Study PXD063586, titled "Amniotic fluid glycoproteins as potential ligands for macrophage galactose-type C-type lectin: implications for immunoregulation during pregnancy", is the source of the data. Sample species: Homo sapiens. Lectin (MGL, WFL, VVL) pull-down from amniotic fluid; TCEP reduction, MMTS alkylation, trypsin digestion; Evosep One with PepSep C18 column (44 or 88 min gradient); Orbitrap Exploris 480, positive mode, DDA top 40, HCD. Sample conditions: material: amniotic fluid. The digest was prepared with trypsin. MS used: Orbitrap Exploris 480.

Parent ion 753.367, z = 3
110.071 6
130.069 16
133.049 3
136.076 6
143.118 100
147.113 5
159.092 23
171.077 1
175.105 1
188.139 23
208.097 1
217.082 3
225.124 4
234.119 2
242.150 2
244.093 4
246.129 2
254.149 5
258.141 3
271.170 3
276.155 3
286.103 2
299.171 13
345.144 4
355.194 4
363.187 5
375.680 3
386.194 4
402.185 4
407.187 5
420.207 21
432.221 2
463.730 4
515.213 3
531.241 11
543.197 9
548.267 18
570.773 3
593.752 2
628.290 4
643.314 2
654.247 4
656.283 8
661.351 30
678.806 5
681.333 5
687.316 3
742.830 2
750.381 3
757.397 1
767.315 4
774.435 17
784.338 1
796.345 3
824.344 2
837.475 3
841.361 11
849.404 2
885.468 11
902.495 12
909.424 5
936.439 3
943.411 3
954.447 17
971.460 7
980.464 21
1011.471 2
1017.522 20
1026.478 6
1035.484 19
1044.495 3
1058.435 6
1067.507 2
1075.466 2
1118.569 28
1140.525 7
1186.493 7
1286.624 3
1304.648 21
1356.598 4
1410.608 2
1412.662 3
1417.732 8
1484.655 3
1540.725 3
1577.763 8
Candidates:
#1 (cam)-LQSGTHC(cam)LWTDQLLQGSEK (70%)
#2 another sequence or form (30%)
Peak assignments: imm H = 110.071; y2-17^2 = 130.069; a1 = 143.118; y1 = 147.113; imm W = 159.092; int. TD = 217.082; int. QL = 242.150; int. DQ = 244.093; y2-18 = 258.141; y2 = 276.155; b2 = 299.171; y3 = 363.187; y4 = 420.207; y5-17 = 531.241; y5 = 548.267; y6 = 661.351; b11^2 = 678.806; b6 = 681.333; b12^2 = 742.830; y7 = 774.435; b7 = 841.361; y14-17^2 = 849.404; y8-17 = 885.468; y8 = 902.495; b8-18 = 936.439; b8 = 954.447; y17-18^2 = 971.460; y17^2 = 980.464; y9 = 1017.522; y18-18^2 = 1035.484; y18^2 = 1044.495; y10 = 1118.569; b9 = 1140.525; y11 = 1304.648; b11 = 1356.598; y12 = 1417.732; b12 = 1484.655; y13 = 1577.763